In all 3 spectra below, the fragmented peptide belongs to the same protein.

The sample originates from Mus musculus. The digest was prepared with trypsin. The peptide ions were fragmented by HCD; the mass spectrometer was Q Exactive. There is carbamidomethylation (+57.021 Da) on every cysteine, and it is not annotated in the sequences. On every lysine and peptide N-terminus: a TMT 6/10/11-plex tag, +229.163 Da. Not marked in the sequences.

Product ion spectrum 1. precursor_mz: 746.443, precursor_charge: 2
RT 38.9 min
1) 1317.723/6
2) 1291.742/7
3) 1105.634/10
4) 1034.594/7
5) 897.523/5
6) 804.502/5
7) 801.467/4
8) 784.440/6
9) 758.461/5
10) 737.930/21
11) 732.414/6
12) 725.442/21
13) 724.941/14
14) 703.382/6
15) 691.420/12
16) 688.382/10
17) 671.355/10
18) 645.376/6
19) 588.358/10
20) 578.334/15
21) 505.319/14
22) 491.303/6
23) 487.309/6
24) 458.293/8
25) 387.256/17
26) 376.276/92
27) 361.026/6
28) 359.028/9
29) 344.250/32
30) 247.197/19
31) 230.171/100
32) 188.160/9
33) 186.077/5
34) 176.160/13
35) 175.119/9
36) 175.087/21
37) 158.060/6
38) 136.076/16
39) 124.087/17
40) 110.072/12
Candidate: R[Deamidated]ATEILSDK 0.90
Identified fragments: [(376.276, "y1 +K"), (491.303, "y2 +D"), (578.334, "y3 +S"), (691.420, "y4 +L"), (804.502, "y5 +I"), (1034.594, "y7 +TE"), (1105.634, "y8 +A"), (387.256, "b1 +R[Deamidated]"), (458.293, "b2 +A"), (688.382, "b4 +TE"), (801.467, "b5 +I"), (671.355, "b4-NH3"), (784.440, "b5-NH3"), (897.523, "b6-NH3"), (737.930, "precursor-NH3(2+)"), (230.171, "whole tag")]

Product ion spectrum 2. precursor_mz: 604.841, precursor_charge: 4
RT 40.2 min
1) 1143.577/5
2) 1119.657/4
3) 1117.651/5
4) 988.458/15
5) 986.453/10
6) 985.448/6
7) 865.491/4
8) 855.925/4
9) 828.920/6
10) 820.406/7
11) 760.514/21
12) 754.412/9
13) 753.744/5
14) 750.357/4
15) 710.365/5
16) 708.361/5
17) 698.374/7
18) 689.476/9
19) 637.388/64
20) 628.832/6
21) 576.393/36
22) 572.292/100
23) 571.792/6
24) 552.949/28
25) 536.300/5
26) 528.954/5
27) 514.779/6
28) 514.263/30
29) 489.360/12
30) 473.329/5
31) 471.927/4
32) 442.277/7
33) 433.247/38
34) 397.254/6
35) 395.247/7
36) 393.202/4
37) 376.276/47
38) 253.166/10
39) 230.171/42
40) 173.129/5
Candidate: M[Dioxidation]KDYDLREDAISIK 0.90
Identified fragments: [(376.276, "y1 +K"), (489.360, "y2 +I"), (576.393, "y3 +S"), (689.476, "y4 +I"), (760.514, "y5 +A"), (637.388, "y9(2+)"), (393.202, "b1 +M[Dioxidation]"), (865.491, "b3 +KD"), (433.247, "b3(2+)"), (514.779, "b4(2+) +Y"), (1143.577, "b5 +D"), (572.292, "b5(2+)"), (628.832, "b6(2+) +L"), (828.920, "b9(2+) +RED"), (552.949, "b9(3+)"), (698.374, "b7-NH3(2+)"), (820.406, "b9-NH3(2+)"), (855.925, "b10-NH3(2+)"), (514.263, "DLRE internal"), (230.171, "whole tag")]

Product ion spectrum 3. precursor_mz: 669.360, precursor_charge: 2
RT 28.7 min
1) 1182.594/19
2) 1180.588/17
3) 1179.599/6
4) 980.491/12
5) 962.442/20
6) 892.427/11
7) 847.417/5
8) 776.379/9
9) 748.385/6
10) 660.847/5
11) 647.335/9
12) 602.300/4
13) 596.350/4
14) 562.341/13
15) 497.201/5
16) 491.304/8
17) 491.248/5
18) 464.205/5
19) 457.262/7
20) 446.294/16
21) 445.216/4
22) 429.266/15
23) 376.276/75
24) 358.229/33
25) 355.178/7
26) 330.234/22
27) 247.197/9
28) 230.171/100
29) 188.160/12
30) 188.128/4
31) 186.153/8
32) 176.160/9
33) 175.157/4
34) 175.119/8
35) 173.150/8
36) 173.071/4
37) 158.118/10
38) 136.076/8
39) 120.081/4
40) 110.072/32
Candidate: QAW[Dioxidation]EADK 0.90
Identified fragments: [(376.276, "y1 +K"), (491.304, "y2 +D"), (562.341, "y3 +A"), (980.491, "y6 +AW[Dioxidation]E"), (358.229, "b1 +Q"), (429.266, "b2 +A"), (647.335, "b3 +W[Dioxidation]"), (776.379, "b4 +E"), (847.417, "b5 +A"), (962.442, "b6 +D"), (892.427, "y5-NH3"), (330.234, "a1"), (748.385, "a4"), (660.847, "precursor-NH3(2+)"), (230.171, "whole tag")]

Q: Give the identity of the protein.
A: Nebulin (Neb, A0A571BF58).